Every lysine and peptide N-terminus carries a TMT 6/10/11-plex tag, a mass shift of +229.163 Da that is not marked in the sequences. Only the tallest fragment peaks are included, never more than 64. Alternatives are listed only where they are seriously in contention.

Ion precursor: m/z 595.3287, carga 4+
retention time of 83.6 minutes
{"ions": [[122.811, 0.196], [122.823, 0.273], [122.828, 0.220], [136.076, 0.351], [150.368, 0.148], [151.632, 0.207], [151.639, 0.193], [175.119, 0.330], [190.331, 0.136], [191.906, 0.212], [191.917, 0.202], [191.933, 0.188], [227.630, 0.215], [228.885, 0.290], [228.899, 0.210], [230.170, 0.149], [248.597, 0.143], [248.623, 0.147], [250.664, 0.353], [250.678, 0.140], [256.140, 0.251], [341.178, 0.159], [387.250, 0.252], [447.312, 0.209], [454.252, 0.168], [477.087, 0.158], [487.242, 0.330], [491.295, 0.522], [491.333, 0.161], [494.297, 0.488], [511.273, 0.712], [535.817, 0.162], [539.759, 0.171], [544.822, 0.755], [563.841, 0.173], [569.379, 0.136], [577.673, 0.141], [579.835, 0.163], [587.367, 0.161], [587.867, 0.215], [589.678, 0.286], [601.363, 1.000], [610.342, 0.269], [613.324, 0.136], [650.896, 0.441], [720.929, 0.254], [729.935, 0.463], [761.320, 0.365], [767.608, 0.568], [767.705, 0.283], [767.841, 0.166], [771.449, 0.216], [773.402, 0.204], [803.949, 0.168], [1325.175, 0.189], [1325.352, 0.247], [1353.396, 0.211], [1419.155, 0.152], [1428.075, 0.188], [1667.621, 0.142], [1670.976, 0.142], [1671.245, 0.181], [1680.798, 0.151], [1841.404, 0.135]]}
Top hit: AKDVDTLVTGM[+15.9949]YVGHAAR (firm, 99%)
Mods: oxidation on M11 | Elemental formula: C98[13C]8H174N26[15N]2O31S | Monoisotopic mass: 2377.2830 Da | Matched intensity: 41% | From protein: Probable nitronate monooxygenase (BWR10_10110, A0A171J788) | Location: 212-229 | Protein's organism: Lacticaseibacillus rhamnosus
Identified fragments:
* 175.119 = y1
* 454.252 = y4
* 227.630 = y4^2
* 511.273 = y5
* 256.140 = y5^2
* 610.342 = y6
* 773.402 = y7
* 539.759 = y10^2
* 387.250 = b3^2
* 494.297 = b5^2
* 544.822 = b6^2
* 601.363 = b7^2
* 650.896 = b8^2
* 729.935 = b10^2
* 535.817 = b6-H2O^2
* 720.929 = b10-H2O^2
* 136.076 = imm. Y
* 230.170 = cleaved tag

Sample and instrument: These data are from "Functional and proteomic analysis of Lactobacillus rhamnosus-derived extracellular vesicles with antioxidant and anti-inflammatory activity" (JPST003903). The sample under study is from Lacticaseibacillus rhamnosus. Vesicles lysed in 8 M urea, reduced with DTT, alkylated with iodoacetamide, trypsin digested, C18 desalted, TMT 6-plex labelled and pooled; nano-LC on PepMap C18 50 cm, 180 min gradient, Orbitrap Exploris 480. Conditions of this sample: strain: BS-Pro-8 (KCTC 15876BP); material: bacterial vesicles (extracellular vesicles and cell-derived vesicles, pooled); method: TMT 6-plex, nano-LC C18, Orbitrap Exploris 480; tmt channels: extracellular vesicles and cell-derived vesicles. Digestion was done with trypsin. Ion dissociation was performed by HCD.